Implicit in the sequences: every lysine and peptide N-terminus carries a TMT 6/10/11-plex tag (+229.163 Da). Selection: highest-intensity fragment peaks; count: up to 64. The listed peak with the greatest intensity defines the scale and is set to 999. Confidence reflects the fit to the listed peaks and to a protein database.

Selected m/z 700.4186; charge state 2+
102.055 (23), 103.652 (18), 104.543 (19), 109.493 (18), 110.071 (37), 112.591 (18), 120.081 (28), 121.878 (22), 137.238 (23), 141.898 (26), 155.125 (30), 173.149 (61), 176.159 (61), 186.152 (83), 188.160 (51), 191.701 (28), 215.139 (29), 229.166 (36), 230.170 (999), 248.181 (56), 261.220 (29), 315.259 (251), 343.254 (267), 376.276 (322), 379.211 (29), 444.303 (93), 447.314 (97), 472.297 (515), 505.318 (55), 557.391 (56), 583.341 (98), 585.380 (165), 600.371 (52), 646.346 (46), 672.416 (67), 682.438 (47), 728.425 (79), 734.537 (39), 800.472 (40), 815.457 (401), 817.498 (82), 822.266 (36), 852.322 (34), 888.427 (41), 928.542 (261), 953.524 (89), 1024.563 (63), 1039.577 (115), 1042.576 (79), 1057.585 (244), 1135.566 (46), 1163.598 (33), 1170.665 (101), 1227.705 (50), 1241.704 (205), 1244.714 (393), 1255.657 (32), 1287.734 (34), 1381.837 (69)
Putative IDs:
* IEISQH[Oxidation]AK, probability 0.90
Modifications: oxidation on H6; Calculated monoisotopic mass: 1398.8237 Da; Explained intensity: 68%; Bond coverage: 7 of 7; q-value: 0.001; Stretches of unproven order: none
Explained peaks: 230.170 = cleaved tag, 472.297 = b2, 815.457 = y5, 376.276 = y1, 343.254 = b1, 928.542 = y6, 315.259 = a1, 1057.585 = y7, 585.380 = b3, 1039.577 = y7-H2O, 583.341 = y3-NH3, 447.314 = y2, 444.303 = a2, 953.524 = b6, 728.425 = y4, 672.416 = b4, 1024.563 = b7, 557.391 = a3, 600.371 = y3, 800.472 = b5, 110.071 = immonium H, 102.055 = immonium E

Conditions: Sample source (organism): Canis lupus familiaris. The sample: strain: MDCK-II. Proteolysis: trypsin. Acquisition was done on Orbitrap Fusion Lumos.